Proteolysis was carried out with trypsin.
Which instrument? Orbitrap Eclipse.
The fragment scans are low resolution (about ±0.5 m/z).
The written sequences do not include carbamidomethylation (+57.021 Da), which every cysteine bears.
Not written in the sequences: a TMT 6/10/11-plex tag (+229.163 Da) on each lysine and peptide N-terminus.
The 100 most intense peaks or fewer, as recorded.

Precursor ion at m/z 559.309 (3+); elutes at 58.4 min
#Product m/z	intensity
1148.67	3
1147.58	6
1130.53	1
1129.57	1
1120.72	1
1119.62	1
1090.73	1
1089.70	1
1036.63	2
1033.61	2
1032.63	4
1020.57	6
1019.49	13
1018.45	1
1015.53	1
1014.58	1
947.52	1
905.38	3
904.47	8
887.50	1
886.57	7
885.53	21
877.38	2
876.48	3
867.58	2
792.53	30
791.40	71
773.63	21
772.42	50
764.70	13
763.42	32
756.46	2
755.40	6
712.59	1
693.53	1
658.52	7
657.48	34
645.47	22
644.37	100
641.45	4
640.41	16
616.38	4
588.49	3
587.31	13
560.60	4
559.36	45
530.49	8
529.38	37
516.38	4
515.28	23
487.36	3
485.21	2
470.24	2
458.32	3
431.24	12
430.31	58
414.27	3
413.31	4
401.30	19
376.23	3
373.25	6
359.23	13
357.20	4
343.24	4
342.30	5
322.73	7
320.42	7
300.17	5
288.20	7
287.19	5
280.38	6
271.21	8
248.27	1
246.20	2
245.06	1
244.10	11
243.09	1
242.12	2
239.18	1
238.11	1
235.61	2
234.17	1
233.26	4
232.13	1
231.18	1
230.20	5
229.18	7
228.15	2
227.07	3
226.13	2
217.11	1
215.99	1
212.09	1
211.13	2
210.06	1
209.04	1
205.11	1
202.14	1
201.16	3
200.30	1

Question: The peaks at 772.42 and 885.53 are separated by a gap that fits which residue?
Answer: Taking the difference yields 113.11, in agreement with leucine or isoleucine (L/I), residue mass 113.08.

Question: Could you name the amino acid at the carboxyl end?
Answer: Arginine, i.e. R.

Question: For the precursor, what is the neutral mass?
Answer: First m/z − 1.00728, then × 3: 1674.905 Da.

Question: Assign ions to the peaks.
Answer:
288.20 → y2
359.23 → y3
430.31 → y4
529.38 → y5
657.48 → y6
772.42 → y7
885.53 → y8
1032.63 → y9
287.19 → b1
401.30 → b2
587.31 → b3
644.37 → b4
791.40 → b5
904.47 → b6
1019.49 → b7
1147.58 → b8
271.21 → y2-NH3
640.41 → y6-NH3
755.40 → y7-NH3
373.25 → a2
616.38 → a4
763.42 → a5
431.24 → y4 M+1
530.49 → y5 M+1
588.49 → b3 M+1
641.45 → y6-NH3 M+1
645.47 → b4 M+1
658.52 → y6 M+1
756.46 → y7-NH3 M+1
792.53 → b5 M+1
905.38 → b6 M+1
1020.57 → b7 M+1
1033.61 → y9 M+1
1148.67 → b8 M+1

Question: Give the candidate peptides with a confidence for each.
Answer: GNWGFLDQVAALR
Reliability: secure

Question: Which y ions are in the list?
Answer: y2, y3, y4, y5, y6, y7, y8 and y9.

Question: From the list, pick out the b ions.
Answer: b1, b2, b3, b4, b5, b6, b7 and b8.